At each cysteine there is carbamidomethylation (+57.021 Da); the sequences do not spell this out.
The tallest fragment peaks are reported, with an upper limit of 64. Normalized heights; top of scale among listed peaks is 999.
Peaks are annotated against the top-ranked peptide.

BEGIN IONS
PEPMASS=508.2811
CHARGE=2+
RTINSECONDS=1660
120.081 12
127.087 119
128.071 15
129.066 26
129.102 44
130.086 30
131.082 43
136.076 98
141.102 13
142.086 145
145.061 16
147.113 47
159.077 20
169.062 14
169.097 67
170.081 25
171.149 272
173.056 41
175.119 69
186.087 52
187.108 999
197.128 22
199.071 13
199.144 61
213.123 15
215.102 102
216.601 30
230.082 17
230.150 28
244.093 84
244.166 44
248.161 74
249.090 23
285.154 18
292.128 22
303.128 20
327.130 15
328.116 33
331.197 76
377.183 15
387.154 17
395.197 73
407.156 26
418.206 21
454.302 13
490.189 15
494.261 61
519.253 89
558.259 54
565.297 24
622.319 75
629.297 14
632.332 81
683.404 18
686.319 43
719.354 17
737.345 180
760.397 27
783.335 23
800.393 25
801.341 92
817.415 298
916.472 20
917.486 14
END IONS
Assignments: y1 at 175.12, y3 at 418.21, y4 at 519.25, y5 at 632.33, y6 at 760.40, y7 at 817.42, y8 at 916.47, b2 at 199.14, y7-NH3 at 800.39, a2 at 171.15, internal VGQ at 285.15
Assignment: VVGQITNER (0.99)
Mods: none | Chemical formula: C42H74N14O15 | Precursor mass error: +1.8 ppm | From protein: Myosin-1 (myoA, Q4WC55) | Location: 232-240 | Neutral mass: 1014.548 Da | Order taken from the database: N7-E8

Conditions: Species: Aspergillus fumigatus CEA10. Conditions of this sample: strain: CEA10; extract: SDS buffer extract. Proteins were proteolysed with trypsin. Instrument of acquisition: Q Exactive HF.